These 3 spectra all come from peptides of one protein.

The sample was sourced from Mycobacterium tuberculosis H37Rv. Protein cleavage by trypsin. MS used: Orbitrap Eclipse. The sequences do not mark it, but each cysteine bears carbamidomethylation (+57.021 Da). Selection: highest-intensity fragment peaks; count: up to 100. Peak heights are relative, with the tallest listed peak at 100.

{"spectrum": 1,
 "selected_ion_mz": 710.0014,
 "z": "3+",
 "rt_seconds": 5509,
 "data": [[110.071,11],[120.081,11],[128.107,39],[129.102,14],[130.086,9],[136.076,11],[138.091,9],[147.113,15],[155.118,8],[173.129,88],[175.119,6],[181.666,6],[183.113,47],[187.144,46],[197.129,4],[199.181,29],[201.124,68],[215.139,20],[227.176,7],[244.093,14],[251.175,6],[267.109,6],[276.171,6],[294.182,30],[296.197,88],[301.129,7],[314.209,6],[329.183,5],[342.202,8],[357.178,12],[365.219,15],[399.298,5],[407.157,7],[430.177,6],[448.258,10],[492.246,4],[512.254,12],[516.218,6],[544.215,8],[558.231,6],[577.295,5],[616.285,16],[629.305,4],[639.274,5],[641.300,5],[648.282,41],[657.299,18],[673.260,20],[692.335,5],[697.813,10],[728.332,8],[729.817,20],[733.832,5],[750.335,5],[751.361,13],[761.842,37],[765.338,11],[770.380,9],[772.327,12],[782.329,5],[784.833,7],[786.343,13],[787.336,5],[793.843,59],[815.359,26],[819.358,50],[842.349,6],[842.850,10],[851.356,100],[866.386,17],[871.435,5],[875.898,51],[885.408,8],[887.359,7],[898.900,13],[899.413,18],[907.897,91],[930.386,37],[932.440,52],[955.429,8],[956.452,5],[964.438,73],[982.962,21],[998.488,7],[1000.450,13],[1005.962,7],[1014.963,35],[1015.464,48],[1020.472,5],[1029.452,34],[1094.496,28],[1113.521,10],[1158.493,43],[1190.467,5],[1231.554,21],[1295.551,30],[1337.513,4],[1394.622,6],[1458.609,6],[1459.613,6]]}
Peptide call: VTLLDGAYHEVDSSEM[+15.9949]AFK
Confidence: 99%
Fragment matches:
m/z 110.071: imm. H
m/z 120.081: imm. F
m/z 129.102: y1-H2O
m/z 130.086: y1-NH3
m/z 136.076: imm. Y
m/z 147.113: y1
m/z 173.129: a2
m/z 183.113: y3^2
m/z 187.144: int. TL-CO
m/z 197.129: int. TL-H2O
m/z 199.181: int. LL-CO
m/z 201.124: b2
m/z 215.139: int. TL
m/z 227.176: int. LL
m/z 244.093: int. DGA
m/z 267.109: int. HE
m/z 276.171: y2-H2O
m/z 294.182: y2
m/z 296.197: b3-H2O
m/z 301.129: int. YH
m/z 314.209: b3
m/z 342.202: int. LLD
m/z 357.178: int. LDGA
m/z 365.219: y3
m/z 407.157: int. DGAY
m/z 448.258: y4-CH4SO
m/z 512.254: y4
m/z 577.295: y5-CH4SO
m/z 616.285: y11-CH4SO^2
m/z 639.274: y11-H2O^2
m/z 641.300: y5
m/z 648.282: y11^2
m/z 697.813: y12-CH4SO^2
m/z 728.332: y6
m/z 729.817: y12^2
m/z 751.361: y7-CH4SO
m/z 761.842: y14-CH4SO^2
m/z 765.338: y13^2
m/z 784.833: y14-H2O^2
m/z 793.843: y14^2
m/z 815.359: y7
m/z 819.358: y15-CH4SO^2
m/z 842.349: y15-H2O^2
m/z 842.850: y15-NH3^2
m/z 851.356: y15^2
m/z 866.386: y8-CH4SO
m/z 875.898: y16-CH4SO^2
m/z 898.900: y16-H2O^2
m/z 907.897: y16^2
m/z 930.386: y8
m/z 932.440: y17-CH4SO^2
m/z 955.429: y17-H2O^2
m/z 964.438: y17^2
m/z 982.962: y18-CH4SO^2
m/z 1005.962: y18-H2O^2
m/z 1014.963: y18^2
m/z 1015.464: y18^2 13C
m/z 1029.452: y9
m/z 1094.496: y10-CH4SO
m/z 1158.493: y10
m/z 1231.554: y11-CH4SO
m/z 1295.551: y11
m/z 1394.622: y12-CH4SO
m/z 1458.609: y12
m/z 1459.613: y12 13C

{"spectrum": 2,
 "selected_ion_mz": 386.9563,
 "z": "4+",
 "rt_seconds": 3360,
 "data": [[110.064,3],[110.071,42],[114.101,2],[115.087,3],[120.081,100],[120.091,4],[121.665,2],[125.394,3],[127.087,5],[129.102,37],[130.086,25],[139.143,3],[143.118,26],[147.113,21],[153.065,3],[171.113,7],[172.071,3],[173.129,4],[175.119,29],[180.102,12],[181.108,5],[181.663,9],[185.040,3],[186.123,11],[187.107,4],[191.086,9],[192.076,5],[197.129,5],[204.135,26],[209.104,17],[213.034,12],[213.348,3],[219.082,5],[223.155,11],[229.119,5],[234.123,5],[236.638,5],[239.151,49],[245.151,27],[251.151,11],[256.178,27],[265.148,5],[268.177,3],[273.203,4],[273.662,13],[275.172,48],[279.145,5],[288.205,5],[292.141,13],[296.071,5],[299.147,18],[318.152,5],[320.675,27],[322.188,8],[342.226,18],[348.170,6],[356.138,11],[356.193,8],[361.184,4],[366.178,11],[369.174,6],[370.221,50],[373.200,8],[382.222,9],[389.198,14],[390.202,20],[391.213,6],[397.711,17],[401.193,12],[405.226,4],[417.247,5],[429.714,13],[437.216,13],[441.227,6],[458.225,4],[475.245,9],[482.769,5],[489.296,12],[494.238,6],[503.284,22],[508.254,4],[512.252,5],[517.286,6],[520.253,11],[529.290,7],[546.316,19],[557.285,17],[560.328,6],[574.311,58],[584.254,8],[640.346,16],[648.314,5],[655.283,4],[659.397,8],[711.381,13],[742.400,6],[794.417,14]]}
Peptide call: VRNFGIM[+15.9949]AHIDAGK
Confidence: 99%
Fragment matches:
m/z 110.071: imm. H
m/z 120.081: b2-NH3^2
m/z 129.102: y1-H2O
m/z 130.086: y1-NH3
m/z 143.118: int. GI-CO
m/z 147.113: y1
m/z 171.113: int. GI
m/z 181.108: int. AH-CO
m/z 186.123: y2-H2O
m/z 187.107: y2-NH3
m/z 191.086: int. M[+15.9949]A-CO
m/z 204.135: y2
m/z 209.104: int. AH
m/z 219.082: int. M[+15.9949]A
m/z 223.155: int. HI-CO
m/z 229.119: int. ID
m/z 239.151: b2-NH3
m/z 251.151: int. HI
m/z 256.178: b2
m/z 275.172: y3
m/z 279.145: b5-NH3^2
m/z 318.152: int. GIM[+15.9949]
m/z 320.675: y6^2
m/z 322.188: int. AHI
m/z 342.226: a3
m/z 356.138: int. M[+15.9949]AH
m/z 356.193: y7^2
m/z 366.178: int. HID
m/z 370.221: b3
m/z 390.202: y4
m/z 397.711: y8-CH4SO^2
m/z 429.714: y8^2
m/z 437.216: int. AHID
m/z 475.245: int. RNFG
m/z 489.296: a4
m/z 503.284: y5
m/z 517.286: b4
m/z 546.316: a5
m/z 557.285: b5-NH3
m/z 574.311: b5
m/z 640.346: y6
m/z 711.381: y7
m/z 794.417: y8-CH4SO

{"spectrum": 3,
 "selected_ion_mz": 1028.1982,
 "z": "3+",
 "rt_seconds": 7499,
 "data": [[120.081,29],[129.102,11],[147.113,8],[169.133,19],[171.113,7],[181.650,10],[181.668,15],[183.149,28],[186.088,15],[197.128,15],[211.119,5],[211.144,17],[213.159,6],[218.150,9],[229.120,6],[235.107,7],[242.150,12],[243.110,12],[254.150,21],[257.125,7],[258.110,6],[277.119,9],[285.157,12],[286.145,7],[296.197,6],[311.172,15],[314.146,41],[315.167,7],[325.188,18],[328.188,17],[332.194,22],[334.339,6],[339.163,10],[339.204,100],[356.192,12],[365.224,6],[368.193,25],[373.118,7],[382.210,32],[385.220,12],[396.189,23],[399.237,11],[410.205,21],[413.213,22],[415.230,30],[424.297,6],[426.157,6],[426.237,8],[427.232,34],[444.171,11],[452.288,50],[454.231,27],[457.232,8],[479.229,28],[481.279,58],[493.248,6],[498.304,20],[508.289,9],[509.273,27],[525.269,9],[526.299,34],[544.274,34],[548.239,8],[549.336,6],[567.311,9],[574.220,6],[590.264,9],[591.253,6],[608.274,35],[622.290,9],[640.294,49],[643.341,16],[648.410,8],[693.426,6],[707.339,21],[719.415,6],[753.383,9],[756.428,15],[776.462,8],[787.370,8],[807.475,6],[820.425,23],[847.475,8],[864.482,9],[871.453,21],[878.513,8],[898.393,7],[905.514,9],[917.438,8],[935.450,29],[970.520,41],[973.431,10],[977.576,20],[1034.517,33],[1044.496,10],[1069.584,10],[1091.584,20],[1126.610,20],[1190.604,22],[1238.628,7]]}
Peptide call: LGANAVPIQLPVGAEADFEGVVDLVEM[+15.9949]NAK
Confidence: 99%
Fragment matches:
m/z 120.081: imm. F
m/z 129.102: y1-H2O
m/z 147.113: y1
m/z 171.113: b2
m/z 218.150: y2
m/z 242.150: b3
m/z 243.110: int. GAN
m/z 254.150: int. PVG
m/z 257.125: int. ANA
m/z 258.110: int. GAE
m/z 285.157: int. NAV
m/z 314.146: int. GANA
m/z 315.167: y3-NH3
m/z 325.188: int. PVGA
m/z 328.188: int. VDL
m/z 332.194: y3
m/z 339.163: b4-NH3
m/z 339.204: int. PIQ
m/z 356.192: b4
m/z 382.210: int. NAVP
m/z 399.237: a5
m/z 410.205: b5-NH3
m/z 415.230: y4-CH4SO
m/z 427.232: b5
m/z 452.288: int. PIQL
m/z 454.231: int. PVGAE
m/z 457.232: int. DLVE
m/z 479.229: y4
m/z 498.304: a6
m/z 508.289: b6-H2O
m/z 509.273: b6-NH3
m/z 525.269: int. PVGAEA
m/z 526.299: b6
m/z 544.274: y5-CH4SO
m/z 549.336: int. PIQLP
m/z 590.264: y5-H2O
m/z 608.274: y5
m/z 643.341: y6-CH4SO
m/z 648.410: int. PIQLPV
m/z 707.339: y6
m/z 719.415: b8-NH3
m/z 756.428: y7-CH4SO
m/z 820.425: y7
m/z 847.475: b9-NH3
m/z 871.453: y8-CH4SO
m/z 917.438: y8-H2O
m/z 935.450: y8
m/z 970.520: y9-CH4SO
m/z 977.576: b10
m/z 1034.517: y9
m/z 1044.496: y20-H2O^2
m/z 1069.584: y10-CH4SO
m/z 1126.610: y11-CH4SO
m/z 1190.604: y11

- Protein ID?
  Elongation factor G (fusA, P9WNM7).

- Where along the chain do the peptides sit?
  VRNFGIMAHIDAGK (13-26), LGANAVPIQLPVGAEADFEGVVDLVEMNAK (158-187), VTLLDGAYHEVDSSEMAFK (572-590).

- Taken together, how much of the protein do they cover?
  63 of 701 residues covered (9%).